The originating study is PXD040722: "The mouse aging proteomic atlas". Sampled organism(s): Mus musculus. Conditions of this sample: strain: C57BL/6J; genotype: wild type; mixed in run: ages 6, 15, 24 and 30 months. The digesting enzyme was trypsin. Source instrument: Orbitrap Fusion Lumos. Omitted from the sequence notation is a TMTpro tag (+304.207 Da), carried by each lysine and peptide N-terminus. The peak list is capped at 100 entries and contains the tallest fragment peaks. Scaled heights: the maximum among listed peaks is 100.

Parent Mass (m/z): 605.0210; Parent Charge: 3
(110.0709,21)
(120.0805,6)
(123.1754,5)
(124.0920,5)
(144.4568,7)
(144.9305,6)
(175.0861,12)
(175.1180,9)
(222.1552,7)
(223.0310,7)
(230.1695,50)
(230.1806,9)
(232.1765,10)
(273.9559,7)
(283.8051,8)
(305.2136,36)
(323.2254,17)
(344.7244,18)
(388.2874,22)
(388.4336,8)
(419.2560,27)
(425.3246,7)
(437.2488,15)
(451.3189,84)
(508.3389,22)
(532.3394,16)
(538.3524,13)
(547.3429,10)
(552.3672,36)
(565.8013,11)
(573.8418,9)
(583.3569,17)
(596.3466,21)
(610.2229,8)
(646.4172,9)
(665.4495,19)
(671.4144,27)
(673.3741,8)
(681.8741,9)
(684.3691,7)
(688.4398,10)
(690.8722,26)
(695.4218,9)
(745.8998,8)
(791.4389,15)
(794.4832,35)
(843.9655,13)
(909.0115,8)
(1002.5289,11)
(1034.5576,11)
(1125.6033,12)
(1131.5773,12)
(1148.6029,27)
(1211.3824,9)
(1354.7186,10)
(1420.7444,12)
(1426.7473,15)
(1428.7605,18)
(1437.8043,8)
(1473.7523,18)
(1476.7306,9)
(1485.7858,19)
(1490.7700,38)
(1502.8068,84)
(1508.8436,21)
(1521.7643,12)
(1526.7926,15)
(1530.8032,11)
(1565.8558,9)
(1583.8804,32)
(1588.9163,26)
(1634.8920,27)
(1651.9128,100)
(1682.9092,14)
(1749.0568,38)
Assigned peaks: y1 +K at 451.3189, y2 +T at 552.3672, y3 +L at 665.4495, y4 +E at 794.4832, y6 +W(+15.99)E at 1125.6033, b1 +N at 419.2560, b2 +L at 532.3394, b3 +R at 688.4398, b3 2+ at 344.7244, b6 +W(+15.99)EE at 1148.6029, b8 2+ +LT at 681.8741, b3-NH3 at 671.4144, b4-NH3 2+ at 437.2488, b5-NH3 at 1002.5289, b6-NH3 at 1131.5773, b6-H2O 2+ at 565.8013, whole tag at 305.2136
Plausible peptides:
1. NLRW(+15.99)EELTK (confidence 75%)